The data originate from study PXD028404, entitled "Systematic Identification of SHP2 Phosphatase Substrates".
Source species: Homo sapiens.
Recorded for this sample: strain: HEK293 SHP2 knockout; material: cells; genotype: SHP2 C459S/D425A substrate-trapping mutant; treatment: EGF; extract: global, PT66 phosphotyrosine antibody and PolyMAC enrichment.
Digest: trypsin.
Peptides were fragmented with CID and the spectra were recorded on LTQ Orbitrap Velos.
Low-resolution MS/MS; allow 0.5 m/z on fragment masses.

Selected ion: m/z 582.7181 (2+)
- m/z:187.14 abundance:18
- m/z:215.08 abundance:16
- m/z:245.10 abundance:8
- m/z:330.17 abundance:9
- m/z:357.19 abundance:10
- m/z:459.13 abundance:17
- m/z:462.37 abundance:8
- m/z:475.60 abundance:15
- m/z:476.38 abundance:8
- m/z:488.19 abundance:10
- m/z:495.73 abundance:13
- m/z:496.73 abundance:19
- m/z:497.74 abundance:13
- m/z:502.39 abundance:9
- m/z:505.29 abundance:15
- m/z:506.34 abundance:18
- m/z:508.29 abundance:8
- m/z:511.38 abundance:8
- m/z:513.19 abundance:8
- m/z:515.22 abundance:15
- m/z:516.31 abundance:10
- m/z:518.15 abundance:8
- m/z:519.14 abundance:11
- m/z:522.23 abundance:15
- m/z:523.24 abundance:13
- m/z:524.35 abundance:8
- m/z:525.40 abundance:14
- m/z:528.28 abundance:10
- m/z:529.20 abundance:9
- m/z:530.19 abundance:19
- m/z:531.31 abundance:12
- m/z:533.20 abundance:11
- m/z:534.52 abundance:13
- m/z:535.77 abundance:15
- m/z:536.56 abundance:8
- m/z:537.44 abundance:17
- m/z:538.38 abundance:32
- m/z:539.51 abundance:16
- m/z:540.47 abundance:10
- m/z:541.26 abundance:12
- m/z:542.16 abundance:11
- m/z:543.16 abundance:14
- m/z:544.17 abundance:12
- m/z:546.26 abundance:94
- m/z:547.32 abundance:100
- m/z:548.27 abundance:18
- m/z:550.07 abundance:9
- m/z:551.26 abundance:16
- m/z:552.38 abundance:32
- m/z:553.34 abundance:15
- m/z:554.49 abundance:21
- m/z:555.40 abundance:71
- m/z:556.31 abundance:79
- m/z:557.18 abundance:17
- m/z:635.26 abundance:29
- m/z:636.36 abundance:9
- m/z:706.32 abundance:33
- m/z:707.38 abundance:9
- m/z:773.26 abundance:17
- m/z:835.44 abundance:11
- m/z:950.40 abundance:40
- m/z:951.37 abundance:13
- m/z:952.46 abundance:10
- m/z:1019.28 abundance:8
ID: DVDEAY[Phospho]MNK
ID confidence: 99%
Mods: phosphorylation on Y6
Chemical formula: C45H70N11O21PS
Theoretical neutral mass: 1163.4206 Da
Cleavages seen: 6 of 8
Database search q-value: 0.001
Protein's organism: Homo sapiens
Precursor neutral mass: 1163.422 Da
Order not shown by the fragments: M7-K9
Interpreted peaks:
* 187.14 = a2
* 215.08 = b2
* 330.17 = b3
* 459.13 = b4
* 525.40 = y8²⁺
* 530.19 = b5
* 635.26 = y4
* 636.36 = y4 13C
* 706.32 = y5
* 707.38 = y5 13C
* 773.26 = b6
* 835.44 = y6
* 950.40 = y7
* 951.37 = y7 13C